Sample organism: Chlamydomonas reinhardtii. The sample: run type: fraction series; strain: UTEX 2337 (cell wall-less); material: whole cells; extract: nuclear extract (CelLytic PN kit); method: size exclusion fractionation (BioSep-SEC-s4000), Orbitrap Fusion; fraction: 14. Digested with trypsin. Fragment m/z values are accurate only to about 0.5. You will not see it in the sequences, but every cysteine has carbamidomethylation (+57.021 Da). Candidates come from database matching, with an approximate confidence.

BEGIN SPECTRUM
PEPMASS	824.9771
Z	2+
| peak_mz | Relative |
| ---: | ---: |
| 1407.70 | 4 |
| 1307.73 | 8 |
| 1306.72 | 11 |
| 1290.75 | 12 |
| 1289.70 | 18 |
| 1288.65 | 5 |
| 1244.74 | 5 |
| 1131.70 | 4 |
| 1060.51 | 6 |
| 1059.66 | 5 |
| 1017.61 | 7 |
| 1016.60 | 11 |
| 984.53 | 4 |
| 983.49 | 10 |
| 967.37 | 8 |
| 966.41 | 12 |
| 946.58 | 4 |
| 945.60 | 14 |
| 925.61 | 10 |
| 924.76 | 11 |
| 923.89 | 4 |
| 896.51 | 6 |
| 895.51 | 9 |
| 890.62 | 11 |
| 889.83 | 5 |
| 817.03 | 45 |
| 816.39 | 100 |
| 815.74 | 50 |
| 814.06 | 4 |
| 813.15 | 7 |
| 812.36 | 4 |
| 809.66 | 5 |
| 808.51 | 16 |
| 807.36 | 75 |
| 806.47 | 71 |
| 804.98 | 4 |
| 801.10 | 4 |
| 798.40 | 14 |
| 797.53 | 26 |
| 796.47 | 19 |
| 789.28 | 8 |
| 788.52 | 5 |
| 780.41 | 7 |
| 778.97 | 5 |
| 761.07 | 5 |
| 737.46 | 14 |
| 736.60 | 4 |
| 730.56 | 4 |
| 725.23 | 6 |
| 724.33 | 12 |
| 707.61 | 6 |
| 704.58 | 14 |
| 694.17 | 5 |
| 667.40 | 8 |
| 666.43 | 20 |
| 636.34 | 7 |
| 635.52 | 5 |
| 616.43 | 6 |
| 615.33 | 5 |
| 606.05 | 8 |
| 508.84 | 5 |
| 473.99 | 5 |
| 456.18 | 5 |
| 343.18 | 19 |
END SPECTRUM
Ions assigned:
343.18,y3 +PVK
456.18,y4 +L
666.43,y6 +PI
737.46,y7 +A
808.51,y8 +A
945.60,y9 +H
1016.60,y10 +A
508.84,y10++
1131.70,y11 +D
1244.74,y12 +L
1407.70,y13 +Y
704.58,y13++
761.07,y14++ +L
983.49,b9
1306.72,b12 +PIL
615.33,b5-H2O
616.43,b5-NH3
895.51,b8-NH3
966.41,b9-NH3
1288.65,b12-H2O
1289.70,b12-NH3
816.39,p-H2O++
667.40,y6 isotope
809.66,y8 isotope
896.51,b8-NH3 isotope
946.58,y9 isotope
967.37,b9-NH3 isotope
984.53,b9 isotope
1017.61,y10 isotope
1290.75,b12-NH3 isotope
1307.73,b12 isotope
Matches: {"QLYLDAHAAPILPVK": "confident"}
Formula: C78H125N19O20 | Theoretical neutral mass: 1647.9348 Da | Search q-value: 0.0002 | Residues the ladder does not order: P10-I11, P13-K15